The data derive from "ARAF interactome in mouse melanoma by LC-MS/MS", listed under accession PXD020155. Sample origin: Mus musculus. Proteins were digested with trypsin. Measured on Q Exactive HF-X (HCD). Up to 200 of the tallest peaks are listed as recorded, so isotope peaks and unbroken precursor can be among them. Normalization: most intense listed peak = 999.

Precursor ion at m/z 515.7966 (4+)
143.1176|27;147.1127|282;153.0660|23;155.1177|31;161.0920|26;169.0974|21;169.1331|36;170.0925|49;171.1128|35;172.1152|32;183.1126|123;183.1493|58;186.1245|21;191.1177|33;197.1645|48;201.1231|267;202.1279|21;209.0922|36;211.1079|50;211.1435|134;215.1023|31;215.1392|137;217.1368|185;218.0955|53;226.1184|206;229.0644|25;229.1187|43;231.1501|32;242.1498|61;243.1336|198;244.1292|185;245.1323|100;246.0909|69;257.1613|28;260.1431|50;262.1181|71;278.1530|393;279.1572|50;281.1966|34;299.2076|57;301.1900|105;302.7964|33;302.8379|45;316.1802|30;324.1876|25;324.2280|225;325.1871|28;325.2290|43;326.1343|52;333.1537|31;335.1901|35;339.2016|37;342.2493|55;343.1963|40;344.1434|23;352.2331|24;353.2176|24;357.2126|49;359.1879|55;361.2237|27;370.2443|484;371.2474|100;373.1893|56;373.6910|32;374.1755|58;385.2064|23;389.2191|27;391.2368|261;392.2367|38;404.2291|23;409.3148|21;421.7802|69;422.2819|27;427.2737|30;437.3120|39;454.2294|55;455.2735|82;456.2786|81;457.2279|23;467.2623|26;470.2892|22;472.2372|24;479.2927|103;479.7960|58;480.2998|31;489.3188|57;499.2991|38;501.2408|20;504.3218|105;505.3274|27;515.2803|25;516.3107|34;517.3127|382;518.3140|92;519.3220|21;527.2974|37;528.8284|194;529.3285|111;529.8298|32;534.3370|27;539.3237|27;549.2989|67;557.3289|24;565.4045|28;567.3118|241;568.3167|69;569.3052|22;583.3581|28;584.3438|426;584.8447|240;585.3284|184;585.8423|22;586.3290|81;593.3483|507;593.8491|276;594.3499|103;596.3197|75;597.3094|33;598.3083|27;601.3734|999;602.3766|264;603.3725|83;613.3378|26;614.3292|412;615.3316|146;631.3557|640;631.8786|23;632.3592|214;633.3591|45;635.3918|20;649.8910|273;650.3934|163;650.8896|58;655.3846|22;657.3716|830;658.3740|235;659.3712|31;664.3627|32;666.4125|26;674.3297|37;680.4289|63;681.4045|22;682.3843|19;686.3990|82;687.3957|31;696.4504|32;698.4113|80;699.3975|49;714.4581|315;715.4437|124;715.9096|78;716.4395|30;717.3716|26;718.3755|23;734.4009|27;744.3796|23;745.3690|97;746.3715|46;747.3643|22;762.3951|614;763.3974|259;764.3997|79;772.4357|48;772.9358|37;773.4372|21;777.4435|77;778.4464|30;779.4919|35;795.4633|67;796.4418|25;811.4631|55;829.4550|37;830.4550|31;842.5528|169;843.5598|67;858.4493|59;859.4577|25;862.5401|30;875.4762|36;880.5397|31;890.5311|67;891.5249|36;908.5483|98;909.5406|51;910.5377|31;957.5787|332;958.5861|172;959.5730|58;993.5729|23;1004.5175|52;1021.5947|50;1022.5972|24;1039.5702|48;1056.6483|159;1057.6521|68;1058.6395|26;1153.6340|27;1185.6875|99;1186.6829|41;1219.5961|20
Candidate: KGLAFNMIEVDKLPLLMK
Confidence: confident, 99%
Mods: none
Chemical formula: C95H162N22O24S2
Calculated mass: 2059.1574 Da
Matched intensity: 68%
Bonds covered: 16 of 17
Protein match: ATP-dependent RNA helicase DDX25 (Ddx25, Q9QY15)
Location: 442-459
Observed mass: 2059.157 Da
Order taken from the database: K1-G2
Peak labels:
143.1176: int GL-CO
147.1127: y1
169.0974: b2-NH3
171.1128: int GL
183.1493: int LP-CO
186.1245: b2
201.1231: int EV-CO
202.1279: int EV-CO isotope
211.1079: int EV-H2O
211.1435: int LP
215.1023: int VD
215.1392: int IE-CO
217.1368: int MI-CO
218.0955: int NM-CO
229.1187: int EV
242.1498: int GLA
243.1336: int IE
244.1292: int DK
245.1323: int MI
246.0909: int NM
260.1431: y2-H2O
262.1181: int FN
278.1530: y2
279.1572: y2 isotope
281.1966: b3-H2O
299.2076: b3
301.1900: y5 2+
316.1802: b6 2+
324.2280: int LPL
325.2290: int LPL isotope
326.1343: int EVD-H2O
333.1537: int AFN
342.2493: a4
343.1963: int VDK
344.1434: int EVD
352.2331: b4-H2O
353.2176: b4-NH3
357.2126: int DKL
370.2443: b4
371.2474: b4 isotope
373.1893: b7-NH3 2+
373.6910: b7-NH3 2+ isotope
374.1755: int MIE
389.2191: int GLAF
391.2368: y3
392.2367: y3 isotope
421.7802: y7 2+
422.2819: y7 2+ isotope
437.3120: int LPLL
456.2786: int VDKL
457.2279: int IEVD
470.2892: y8-H2O 2+
472.2372: int EVDK
479.2927: y8 2+
479.7960: y8 2+ isotope
480.2998: y8 2+ 2nd isotope
499.2991: b5-H2O
504.3218: y4
505.3274: y4 isotope
528.8284: y9 2+
529.3285: y9 2+ isotope
529.8298: y9 2+ 2nd isotope
584.3438: y5-NH3
593.3483: y10 2+
593.8491: y10 2+ isotope
594.3499: y10 2+ 2nd isotope
601.3734: y5
602.3766: y5 isotope
614.3292: b6-NH3
615.3316: b6-NH3 isotope
631.3557: b6
632.3592: b6 isotope
633.3591: b6 2nd isotope
649.8910: y11 2+
650.3934: y11 2+ isotope
650.8896: y11 2+ 2nd isotope
687.3957: precursor 3+
714.4581: y6
734.4009: a7
744.3796: b7-H2O
745.3690: b7-NH3
746.3715: b7-NH3 isotope
762.3951: b7
763.3974: b7 isotope
764.3997: b7 2nd isotope
772.4357: y13 2+
772.9358: y13 2+ isotope
773.4372: y13 2+ 2nd isotope
842.5528: y7
843.5598: y7 isotope
858.4493: b8-NH3
859.4577: b8-NH3 isotope
875.4762: b8
957.5787: y8
958.5861: y8 isotope
1004.5175: b9
1056.6483: y9
1057.6521: y9 isotope
1185.6875: y10
1186.6829: y10 isotope